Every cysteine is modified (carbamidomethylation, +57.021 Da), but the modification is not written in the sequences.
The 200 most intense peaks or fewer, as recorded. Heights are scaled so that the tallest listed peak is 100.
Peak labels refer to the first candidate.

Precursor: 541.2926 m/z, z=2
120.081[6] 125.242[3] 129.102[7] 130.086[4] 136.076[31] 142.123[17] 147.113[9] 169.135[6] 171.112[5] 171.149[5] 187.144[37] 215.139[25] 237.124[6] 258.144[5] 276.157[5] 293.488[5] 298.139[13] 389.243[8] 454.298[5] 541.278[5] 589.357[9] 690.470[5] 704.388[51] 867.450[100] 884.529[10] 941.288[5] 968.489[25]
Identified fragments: 147.11 y1, 276.16 y2, 389.24 y3, 589.36 y5, 704.39 y6, 867.45 y7, 968.49 y8, 215.14 b2, 129.10 y1-H2O, 130.09 y1-NH3, 258.14 y2-H2O, 187.14 a2, 136.08 Imm-Y
Possible identities:
  LTYN(+0.98)SLLEK (confident, 99%)
Mods: deamidation on N4
Calculated monoisotopic mass: 1080.5703 Da
Intensity explained: 77%

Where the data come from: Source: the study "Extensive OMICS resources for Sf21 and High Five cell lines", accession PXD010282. Species listed for the study: Spodoptera frugiperda and Trichoplusia ni. The digesting enzyme was trypsin. Charge deconvolution was applied to those fragments whose charge was readable.